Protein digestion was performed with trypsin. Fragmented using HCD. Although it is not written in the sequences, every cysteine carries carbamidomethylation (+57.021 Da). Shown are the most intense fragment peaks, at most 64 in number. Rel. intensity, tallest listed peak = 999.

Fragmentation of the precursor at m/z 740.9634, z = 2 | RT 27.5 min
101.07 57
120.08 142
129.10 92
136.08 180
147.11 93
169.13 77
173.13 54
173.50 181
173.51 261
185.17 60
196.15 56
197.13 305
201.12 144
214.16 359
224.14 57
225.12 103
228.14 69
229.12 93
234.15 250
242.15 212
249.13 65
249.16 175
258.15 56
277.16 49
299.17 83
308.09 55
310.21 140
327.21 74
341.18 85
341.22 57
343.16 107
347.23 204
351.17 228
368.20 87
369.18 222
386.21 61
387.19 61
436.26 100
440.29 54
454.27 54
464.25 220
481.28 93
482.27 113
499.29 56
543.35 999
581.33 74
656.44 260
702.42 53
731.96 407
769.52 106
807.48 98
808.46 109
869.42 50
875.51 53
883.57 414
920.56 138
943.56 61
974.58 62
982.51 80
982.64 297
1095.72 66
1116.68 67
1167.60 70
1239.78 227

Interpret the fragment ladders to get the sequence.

The 2+ precursor at m/z 740.9634 corresponds to a neutral mass of 1479.912 Da.

y-ion series, C-terminus onward, starting at 19.018 (water plus a proton):
y1 147.11: +128.09 = K
y2 234.15: +87.04 = S
y3 347.23: +113.08 = L/I
y5 543.35: +196.12 = a gap, perhaps P + V
y6 656.44: +113.09 = L/I
y7 769.52: +113.08 = L/I
y8 883.57: +114.05 = N
y9 982.64: +99.07 = V
y10 1095.72: +113.08 = L/I
y12 1239.78: +144.06 = a gap, perhaps G + S
From: last y ion; to: whole peptide (MH+); difference: 241.14 = a gap, perhaps L/I + Q

The b-ion series, read from the N-terminus, with a start of 1.007 (one proton):
b2 242.15: +241.14 = a gap, perhaps L/I + Q
b3 299.17: +57.02 = G
b4 386.21: +87.04 = S
b5 499.29: +113.08 = L/I

Putting the steps together: [241.14]GSLVNLL[196.12]LSK. This is not a full sequence. Mass does not tell L from I, so L stands for either.

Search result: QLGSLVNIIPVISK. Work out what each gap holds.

241.14: QL, 241.143 by calculation
196.12: PV, 196.121 by calculation
Its calculated mass is 1479.902 Da, and the precursor gives 1479.912.

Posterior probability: 99%
Peak identities: a1 101.07 | y1-H2O 129.10 | y1 147.11 | int(PV-CO) 169.13 | int(SL-CO) 173.13 | int(PV) 197.13 | int(SL) 201.12 | a2 214.16 | b2-H2O 224.14 | b2-NH3 225.12 | int(NI) 228.14 | y2 234.15 | b2 242.15 | int(LGS) 258.15 | b3 299.17 | int(IPV) 310.21 | int(LVN) 327.21 | int(NII) 341.22 | y3 347.23 | b4-H2O 368.20 | b4-NH3 369.18 | b4 386.21 | int(LVNI) 440.29 | b5-H2O 481.28 | b5-NH3 482.27 | b5 499.29 | y5 543.35 | b6-NH3 581.33 | y6 656.44 | parent-H2O^2+ 731.96 | y7 769.52 | b8-H2O 807.48 | b8-NH3 808.46 | y8 883.57 | b9-H2O 920.56 | y9 982.64 | y10 1095.72 | b11-H2O 1116.68 | y12 1239.78